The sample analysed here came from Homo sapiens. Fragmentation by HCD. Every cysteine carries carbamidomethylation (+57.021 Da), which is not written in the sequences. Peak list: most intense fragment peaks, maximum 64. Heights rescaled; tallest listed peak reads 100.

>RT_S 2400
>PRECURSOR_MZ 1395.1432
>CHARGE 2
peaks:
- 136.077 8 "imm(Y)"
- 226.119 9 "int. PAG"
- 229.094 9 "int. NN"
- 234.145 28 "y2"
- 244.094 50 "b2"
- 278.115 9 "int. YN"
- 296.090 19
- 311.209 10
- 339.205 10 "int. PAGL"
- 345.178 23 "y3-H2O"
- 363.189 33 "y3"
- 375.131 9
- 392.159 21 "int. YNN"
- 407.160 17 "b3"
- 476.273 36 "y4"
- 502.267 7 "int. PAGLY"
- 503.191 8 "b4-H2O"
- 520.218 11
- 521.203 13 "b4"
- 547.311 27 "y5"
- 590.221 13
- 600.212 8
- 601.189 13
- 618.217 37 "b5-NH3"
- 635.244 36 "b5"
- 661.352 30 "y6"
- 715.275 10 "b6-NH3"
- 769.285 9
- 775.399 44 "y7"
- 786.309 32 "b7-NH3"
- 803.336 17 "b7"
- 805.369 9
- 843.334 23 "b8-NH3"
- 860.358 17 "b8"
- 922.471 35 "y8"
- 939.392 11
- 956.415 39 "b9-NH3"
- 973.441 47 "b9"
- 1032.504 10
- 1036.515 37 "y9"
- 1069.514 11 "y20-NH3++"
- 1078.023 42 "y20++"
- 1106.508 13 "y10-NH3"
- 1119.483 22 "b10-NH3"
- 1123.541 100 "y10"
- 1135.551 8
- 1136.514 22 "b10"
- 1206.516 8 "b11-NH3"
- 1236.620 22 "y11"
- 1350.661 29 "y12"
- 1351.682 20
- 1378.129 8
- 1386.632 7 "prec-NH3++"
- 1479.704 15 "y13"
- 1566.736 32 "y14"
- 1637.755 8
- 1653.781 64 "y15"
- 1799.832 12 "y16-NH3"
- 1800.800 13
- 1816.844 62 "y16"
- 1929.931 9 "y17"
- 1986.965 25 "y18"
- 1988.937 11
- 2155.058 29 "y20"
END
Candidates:
1. NQ(+0.98)YNNPAGLYSSENISNFNNALESK 65%
2. N(+0.98)QYNNPAGLYSSENISNFNNALESK 30%
These differ only in where the modification sits.
Organism: Homo sapiens | Precursor neutral mass: 2788.272 Da